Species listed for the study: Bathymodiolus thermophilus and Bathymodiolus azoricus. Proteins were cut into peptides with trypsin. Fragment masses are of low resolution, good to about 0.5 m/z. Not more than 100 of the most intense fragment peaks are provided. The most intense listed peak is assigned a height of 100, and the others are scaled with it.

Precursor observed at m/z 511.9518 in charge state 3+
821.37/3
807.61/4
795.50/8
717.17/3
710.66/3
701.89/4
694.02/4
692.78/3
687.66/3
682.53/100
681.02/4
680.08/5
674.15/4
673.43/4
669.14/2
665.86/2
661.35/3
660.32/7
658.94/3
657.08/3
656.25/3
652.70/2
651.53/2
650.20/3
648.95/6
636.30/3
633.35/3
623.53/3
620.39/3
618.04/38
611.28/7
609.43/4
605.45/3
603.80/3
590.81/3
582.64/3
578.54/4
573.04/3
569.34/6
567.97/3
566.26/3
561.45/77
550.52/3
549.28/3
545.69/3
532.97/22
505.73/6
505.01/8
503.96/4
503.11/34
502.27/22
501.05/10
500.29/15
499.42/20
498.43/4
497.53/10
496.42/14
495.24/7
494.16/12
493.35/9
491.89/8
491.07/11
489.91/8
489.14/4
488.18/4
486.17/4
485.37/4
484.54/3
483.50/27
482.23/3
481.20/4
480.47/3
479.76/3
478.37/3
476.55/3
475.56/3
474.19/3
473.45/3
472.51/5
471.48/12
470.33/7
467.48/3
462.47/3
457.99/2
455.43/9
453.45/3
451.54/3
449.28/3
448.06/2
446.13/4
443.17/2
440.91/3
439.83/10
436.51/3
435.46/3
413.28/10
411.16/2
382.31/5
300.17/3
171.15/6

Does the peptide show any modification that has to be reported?
None.

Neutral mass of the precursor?
1532.834 Da. Working: subtract the proton mass 1.00728 from the m/z, then multiply by 3.

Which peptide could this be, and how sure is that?
#1 AVELGVSDIHIQPR [99%]

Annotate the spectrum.
mz,ion
171.15,b2
300.17,b3
413.28,b4
439.83,y7^2+
455.43,y12^3+
470.33,b5
483.50,y8^2+
496.42,y4-NH3
502.27,b10-H2O^2+
532.97,y9^2+
561.45,y10^2+
569.34,b6
618.04,y11^2+
682.53,y12^2+